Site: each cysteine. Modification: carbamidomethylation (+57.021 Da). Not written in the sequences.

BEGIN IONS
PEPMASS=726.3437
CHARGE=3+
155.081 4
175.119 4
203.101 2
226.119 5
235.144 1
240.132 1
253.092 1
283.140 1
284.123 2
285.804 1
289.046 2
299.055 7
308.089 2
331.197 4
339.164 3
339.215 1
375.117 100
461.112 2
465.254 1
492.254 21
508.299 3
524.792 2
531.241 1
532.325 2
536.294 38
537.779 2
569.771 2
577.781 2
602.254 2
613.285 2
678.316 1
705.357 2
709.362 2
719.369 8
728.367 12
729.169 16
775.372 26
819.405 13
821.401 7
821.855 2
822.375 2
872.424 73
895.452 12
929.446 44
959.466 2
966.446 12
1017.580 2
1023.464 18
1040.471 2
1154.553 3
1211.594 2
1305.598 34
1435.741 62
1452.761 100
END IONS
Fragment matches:
mz,ion
175.119,y1 +R
492.254,y4 +P(ox)GF
678.316,y6 +GE
775.372,y7 +P
872.424,y8 +P
929.446,y9 +G
1154.553,y11 +PQ
577.781,y11^2
465.254,b5
536.294,b6 +A
819.405,b9 +PGE
966.446,b10 +M(ox)
1023.464,b11 +G
1305.598,b14 +PQG
1040.471,y10-NH3
959.466,b11-CH4SO
508.299,a6
155.081,GP internal
226.119,PQ internal
283.140,GPQ internal
284.123,PGE internal
What it could be:
1) RGPPGAPGEM(ox)GPQGPPGEP(ox)GFR: 0.65
Precursor neutral mass: 2176.009 Da

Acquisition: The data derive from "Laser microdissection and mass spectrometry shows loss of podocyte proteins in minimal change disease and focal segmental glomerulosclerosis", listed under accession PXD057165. Sample organism: Homo sapiens. Sample details: material: kidney glomeruli (laser-microdissected, FFPE biopsy); clinical group: primary focal segmental glomerulosclerosis. Peptides were produced with trypsin as the protease. Run on Q Exactive.